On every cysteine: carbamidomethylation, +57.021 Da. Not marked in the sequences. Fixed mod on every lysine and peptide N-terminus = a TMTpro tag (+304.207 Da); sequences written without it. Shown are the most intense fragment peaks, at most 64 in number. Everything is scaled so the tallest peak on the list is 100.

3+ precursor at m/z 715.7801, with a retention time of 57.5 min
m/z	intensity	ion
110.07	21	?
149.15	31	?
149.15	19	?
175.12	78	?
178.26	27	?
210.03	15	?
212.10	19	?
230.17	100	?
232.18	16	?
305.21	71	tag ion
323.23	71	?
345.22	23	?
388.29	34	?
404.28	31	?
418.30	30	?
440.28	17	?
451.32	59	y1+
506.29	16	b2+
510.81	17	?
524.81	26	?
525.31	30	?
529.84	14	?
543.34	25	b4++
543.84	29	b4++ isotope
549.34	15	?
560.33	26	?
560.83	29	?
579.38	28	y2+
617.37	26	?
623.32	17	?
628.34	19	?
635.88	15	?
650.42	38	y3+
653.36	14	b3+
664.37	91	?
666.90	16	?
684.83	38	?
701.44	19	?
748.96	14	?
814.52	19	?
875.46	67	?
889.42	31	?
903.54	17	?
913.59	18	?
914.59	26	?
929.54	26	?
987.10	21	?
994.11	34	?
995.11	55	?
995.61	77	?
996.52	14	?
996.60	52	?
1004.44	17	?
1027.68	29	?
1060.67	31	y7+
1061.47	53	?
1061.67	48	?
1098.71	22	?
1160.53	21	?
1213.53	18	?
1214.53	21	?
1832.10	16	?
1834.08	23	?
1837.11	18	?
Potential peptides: {"SNFKPSLLAQK": "probable"}
Theoretical neutral mass: 2144.3139 Da
Mass error: +2.1 ppm
Share of listed intensity explained: 16%
Bond coverage: 6 of 10
Species: Mus musculus

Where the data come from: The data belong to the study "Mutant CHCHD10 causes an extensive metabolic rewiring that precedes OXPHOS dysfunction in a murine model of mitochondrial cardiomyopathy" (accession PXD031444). Taxonomy: Mus musculus. The enzyme used for digestion was trypsin. Instrument: Orbitrap Fusion Lumos; fragmentation: HCD.